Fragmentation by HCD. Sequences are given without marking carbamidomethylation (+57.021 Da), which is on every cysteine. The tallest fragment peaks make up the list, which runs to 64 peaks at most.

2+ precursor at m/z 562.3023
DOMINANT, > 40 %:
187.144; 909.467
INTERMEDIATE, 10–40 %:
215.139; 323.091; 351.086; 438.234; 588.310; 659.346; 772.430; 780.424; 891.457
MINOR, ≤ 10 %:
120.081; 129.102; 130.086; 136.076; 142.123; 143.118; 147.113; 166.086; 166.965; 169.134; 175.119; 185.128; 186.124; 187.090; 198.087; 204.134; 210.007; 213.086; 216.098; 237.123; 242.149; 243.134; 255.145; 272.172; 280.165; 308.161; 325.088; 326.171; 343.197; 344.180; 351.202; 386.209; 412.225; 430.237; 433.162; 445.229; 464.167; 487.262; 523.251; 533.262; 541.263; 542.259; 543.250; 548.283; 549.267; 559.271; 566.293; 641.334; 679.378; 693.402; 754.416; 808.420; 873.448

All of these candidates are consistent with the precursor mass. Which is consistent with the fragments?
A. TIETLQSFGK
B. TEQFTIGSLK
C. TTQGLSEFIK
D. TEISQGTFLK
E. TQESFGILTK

A
b and y ions matched: 11 for A, 1 for B, 2 for C, 5 for D and 1 for E.

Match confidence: confident, 99%
Peaks accounted for: 120.081 [immonium F]; 129.102 [y1-H2O]; 130.086 [y1-NH3]; 147.113 [y1]; 186.124 [y2-H2O]; 187.144 [a2]; 198.087 [int(QS-H2O)]; 204.134 [y2]; 215.139 [b2]; 216.098 [int(QS)]; 242.149 [int(LQ)]; 243.134 [int(IE)]; 326.171 [b3-H2O]; 343.197 [int(TLQ)]; 344.180 [b3]; 351.202 [y3]; 438.234 [y4]; 445.229 [b4]; 548.283 [y5-H2O]; 549.267 [y5-NH3]; 566.293 [y5]; 679.378 [y6]; 780.424 [y7]; 891.457 [y8-H2O]; 909.467 [y8]